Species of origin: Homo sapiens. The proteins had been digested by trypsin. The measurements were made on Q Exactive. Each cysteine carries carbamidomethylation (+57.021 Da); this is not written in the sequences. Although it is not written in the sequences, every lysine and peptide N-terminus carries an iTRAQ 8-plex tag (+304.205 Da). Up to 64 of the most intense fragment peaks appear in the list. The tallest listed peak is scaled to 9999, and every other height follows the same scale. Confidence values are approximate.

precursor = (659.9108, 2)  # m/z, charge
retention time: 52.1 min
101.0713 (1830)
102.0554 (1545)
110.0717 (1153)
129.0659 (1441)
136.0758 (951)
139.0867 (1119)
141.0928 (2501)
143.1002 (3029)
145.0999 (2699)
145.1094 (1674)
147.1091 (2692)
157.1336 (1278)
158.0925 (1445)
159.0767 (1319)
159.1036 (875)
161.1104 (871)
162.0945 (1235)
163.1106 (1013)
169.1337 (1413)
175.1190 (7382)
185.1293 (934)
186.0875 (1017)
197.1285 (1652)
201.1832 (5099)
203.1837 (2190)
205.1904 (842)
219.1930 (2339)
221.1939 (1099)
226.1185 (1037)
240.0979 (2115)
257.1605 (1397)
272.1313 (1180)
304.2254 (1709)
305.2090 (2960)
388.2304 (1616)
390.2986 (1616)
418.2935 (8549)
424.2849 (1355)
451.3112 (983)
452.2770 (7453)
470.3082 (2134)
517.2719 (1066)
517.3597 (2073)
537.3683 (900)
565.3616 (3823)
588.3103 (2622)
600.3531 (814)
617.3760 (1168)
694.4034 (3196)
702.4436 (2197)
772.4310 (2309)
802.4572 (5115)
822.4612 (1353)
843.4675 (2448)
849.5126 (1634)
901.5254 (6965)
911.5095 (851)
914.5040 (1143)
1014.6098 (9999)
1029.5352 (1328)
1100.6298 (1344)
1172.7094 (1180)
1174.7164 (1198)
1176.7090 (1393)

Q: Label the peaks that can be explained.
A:
175.12  y1
470.31  y4
617.38  y5
802.46  y7
901.53  y8
418.29  b1
517.36  b2
702.44  b4
849.51  b5
158.09  y1-NH3
257.16  y2-NH3
600.35  y5-NH3
390.30  a1
101.07  Imm-Q

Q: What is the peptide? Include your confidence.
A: LVGQFPVVR
How sure: firm, 98%

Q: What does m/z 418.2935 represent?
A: Ion b1 is the peak at m/z 418.2935: the first residue (L), charge 1+.

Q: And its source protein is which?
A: Collagen alpha-3(VI) chain (COL6A3, P12111), residues 848 to 856.

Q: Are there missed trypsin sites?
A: No, none.

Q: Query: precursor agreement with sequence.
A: Theoretical m/z = 659.9111, thus error = -0.4 ppm.